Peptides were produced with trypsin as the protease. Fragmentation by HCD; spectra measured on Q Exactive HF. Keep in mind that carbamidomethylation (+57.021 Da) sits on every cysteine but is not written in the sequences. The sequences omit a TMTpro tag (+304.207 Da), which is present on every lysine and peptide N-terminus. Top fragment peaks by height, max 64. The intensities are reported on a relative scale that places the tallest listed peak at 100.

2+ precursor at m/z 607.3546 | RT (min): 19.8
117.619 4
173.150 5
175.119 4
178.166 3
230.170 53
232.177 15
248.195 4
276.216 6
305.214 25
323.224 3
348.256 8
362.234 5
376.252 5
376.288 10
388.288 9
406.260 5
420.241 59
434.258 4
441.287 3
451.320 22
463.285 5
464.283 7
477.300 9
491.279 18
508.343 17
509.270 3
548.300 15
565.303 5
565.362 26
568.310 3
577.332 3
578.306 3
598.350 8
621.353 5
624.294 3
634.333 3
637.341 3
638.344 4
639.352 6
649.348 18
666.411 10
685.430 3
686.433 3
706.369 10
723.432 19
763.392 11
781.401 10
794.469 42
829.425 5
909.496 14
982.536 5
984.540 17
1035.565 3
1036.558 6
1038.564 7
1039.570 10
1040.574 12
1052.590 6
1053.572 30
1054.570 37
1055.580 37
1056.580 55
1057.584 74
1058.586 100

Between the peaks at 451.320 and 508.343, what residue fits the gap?
It works out to 57.023, which fits glycine (G) (residue mass 57.021).

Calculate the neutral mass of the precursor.
Mass (neutral) 1212.695 Da, computed as (m/z − 1.00728) × 2.

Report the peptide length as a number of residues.
It has 7 residues.

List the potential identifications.
DAGTGGK [high, 99%]

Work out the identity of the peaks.
mz,ion
305.214,cleaved tag
420.241,b(1)
451.320,y(1)
463.285,a(2)
491.279,b(2)
508.343,y(2)
548.300,b(3)
565.362,y(3)
598.350,precursor-H2O(2+)
621.353,a(4)
649.348,b(4)
666.411,y(4)
706.369,b(5)
723.432,y(5)
763.392,b(6)
794.469,y(6)

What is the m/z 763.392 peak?
The peak at m/z 763.392 is assigned to b(6), which represents the first 6 residues (DAGTGG), charge 1+.